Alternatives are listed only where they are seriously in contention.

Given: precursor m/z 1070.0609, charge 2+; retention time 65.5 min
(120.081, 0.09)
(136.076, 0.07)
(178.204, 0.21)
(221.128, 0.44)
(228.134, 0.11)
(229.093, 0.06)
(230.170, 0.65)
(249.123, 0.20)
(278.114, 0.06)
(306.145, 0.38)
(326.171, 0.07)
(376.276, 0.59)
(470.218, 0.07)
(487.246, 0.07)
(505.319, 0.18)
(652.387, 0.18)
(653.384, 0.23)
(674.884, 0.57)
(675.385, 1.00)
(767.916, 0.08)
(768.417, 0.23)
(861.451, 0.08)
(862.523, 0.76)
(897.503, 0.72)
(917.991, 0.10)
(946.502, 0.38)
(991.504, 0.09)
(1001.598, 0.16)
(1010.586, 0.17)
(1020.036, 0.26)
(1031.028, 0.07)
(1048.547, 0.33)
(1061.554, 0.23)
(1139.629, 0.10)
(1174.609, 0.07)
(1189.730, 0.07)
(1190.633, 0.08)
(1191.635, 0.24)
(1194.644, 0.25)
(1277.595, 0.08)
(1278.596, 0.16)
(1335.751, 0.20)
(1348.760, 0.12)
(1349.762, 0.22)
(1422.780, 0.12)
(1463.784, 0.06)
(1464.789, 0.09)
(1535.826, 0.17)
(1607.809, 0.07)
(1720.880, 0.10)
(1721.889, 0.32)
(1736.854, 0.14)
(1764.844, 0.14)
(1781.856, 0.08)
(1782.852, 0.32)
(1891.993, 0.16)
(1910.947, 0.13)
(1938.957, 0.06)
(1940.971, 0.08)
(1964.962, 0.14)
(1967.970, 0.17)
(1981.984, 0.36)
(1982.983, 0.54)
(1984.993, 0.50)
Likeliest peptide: TFGLGEADC(+57.02)GLRPLFEK(+229.16) 99%
PTMs: carbamidomethylation on C9 and a TMT 6/10/11-plex tag on K17
Chemical formula: C93[13C]4H152N23[15N]O28S
Calculated mass: 2138.1033 Da
Backbone bonds with an ion: 10 of 16
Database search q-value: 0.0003
Species: Mus musculus
Peak assignments:
- 120.081: immonium F
- 221.128: a2
- 228.134: internal GLG
- 230.170: tag ion
- 249.123: b2
- 306.145: b3
- 376.276: y1
- 487.246: internal C(+57.02)GLR
- 505.319: y2
- 652.387: y3
- 674.884: y9++
- 767.916: y11++
- 862.523: y5
- 1001.598: y6-NH3
- 1061.554: precursor-NH3++
- 1277.595: b12
- 1348.760: y9
- 1463.784: y10
- 1464.789: y10 isotope
- 1720.880: y13

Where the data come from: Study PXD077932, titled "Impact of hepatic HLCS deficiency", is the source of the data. Biological source: Mus musculus. Sample conditions: run type: fraction series; material: liver; genotype: Hlcs floxed; time: 24 h fasted; tmt mix: eGFP-injected control and iCre-injected Hlcs liver knockout; fraction: 5. Peptides were produced with trypsin as the protease. Spectra were acquired by HCD fragmentation; the instrument was Orbitrap Fusion Lumos.